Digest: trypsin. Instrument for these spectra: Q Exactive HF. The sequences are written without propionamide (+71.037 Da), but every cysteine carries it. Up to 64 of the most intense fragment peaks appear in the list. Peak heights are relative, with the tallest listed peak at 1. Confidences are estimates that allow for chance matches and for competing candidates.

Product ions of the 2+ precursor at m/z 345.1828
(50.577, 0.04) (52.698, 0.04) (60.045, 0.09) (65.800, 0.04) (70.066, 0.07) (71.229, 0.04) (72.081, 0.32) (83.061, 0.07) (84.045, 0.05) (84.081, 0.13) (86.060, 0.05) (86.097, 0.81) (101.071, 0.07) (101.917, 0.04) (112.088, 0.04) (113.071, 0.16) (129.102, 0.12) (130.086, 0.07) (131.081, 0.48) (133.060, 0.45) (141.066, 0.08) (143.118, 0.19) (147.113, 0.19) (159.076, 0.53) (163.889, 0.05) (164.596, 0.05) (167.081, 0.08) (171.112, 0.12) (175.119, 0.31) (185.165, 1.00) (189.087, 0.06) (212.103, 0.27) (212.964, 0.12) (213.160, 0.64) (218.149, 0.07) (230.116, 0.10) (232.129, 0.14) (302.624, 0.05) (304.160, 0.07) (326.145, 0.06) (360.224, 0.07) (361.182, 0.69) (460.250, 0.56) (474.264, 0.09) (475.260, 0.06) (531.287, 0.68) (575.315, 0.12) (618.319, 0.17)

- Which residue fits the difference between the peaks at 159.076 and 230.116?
  The spacing comes out at 71.040. That corresponds to alanine (A), residue mass 71.037.

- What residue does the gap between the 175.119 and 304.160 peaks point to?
  Difference 129.041, in line with glutamate (E) (residue mass 129.043).

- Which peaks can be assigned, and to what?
  y1 = 175.119, y2 = 304.160, y3 = 361.182, y4 = 460.250, y5 = 531.287, y6 = 618.319, b2 = 159.076, b3 = 230.116, b2-H2O = 141.066, b3-H2O = 212.103, a2 = 131.081, int AV-CO = 143.118, int AV = 171.112, Imm-S = 60.045, Imm-V = 72.081, Imm-E-H2O = 84.045, Imm-R-NH3 = 112.088

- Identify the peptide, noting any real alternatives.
    ASAVGER 0.99

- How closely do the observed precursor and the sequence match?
  theoretical_mz=345.1825; error=+0.9 ppm.